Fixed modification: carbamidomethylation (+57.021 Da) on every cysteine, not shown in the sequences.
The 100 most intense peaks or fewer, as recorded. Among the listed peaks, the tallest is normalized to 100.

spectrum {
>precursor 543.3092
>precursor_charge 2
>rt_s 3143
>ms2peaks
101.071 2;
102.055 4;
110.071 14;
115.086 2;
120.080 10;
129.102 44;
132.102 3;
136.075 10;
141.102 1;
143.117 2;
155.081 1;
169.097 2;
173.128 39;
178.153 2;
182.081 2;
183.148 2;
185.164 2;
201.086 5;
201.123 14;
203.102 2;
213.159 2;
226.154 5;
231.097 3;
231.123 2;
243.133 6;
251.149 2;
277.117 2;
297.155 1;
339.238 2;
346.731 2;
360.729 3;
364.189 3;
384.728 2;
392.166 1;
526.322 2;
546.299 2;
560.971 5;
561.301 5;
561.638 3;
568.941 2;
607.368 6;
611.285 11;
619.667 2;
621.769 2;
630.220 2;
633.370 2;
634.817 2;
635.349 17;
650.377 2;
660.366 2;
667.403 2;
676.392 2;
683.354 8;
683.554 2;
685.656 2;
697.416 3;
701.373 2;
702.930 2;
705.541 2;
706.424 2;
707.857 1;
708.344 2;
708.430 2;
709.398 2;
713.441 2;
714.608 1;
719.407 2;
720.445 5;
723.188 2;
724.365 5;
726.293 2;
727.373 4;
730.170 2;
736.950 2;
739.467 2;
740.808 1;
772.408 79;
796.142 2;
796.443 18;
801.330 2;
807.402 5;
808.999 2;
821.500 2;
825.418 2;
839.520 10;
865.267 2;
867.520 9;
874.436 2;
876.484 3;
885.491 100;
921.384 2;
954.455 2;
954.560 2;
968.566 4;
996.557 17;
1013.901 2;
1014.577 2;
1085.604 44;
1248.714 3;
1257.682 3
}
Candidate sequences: {"SIIHRLFEA": "99%"}
Modified residues: none
Formula: C50H80N14O13
Theoretical neutral mass: 1084.6029 Da
Precursor mass error: +0.8 ppm
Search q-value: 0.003
Protein match: DENN domain-containing protein 3 (DENND3, A2RUS2)
Location: 667-675
Neutral mass: 1084.604 Da
Peaks accounted for:
y5 635.349
y6 772.408
y7 885.491
b2 201.123
b5 607.368
b6 720.445
b6^2 360.729
b7 867.520
b8 996.557
y2-H2O 201.086
a2 173.128
a7 839.520
a8 968.566
p 1085.604
int. IH 251.149
int. FE 277.117
int. RLFE 546.299
imm(E) 102.055
imm(H) 110.071
imm(F) 120.080

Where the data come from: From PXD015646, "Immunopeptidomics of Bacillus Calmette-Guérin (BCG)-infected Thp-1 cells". Conditions of this sample: organism: Homo sapiens infected with Mycobacterium bovis BCG; strain: THP-1; material: macrophage-like cells (PMA-differentiated); treatment: infection with BCG-GFP; extract: HLA class I-bound peptides (W6/32 immunoprecipitation); fraction: pooled even HPLC fractions. Digestion enzyme: none used. Measurements were performed with Orbitrap Fusion Lumos as the instrument.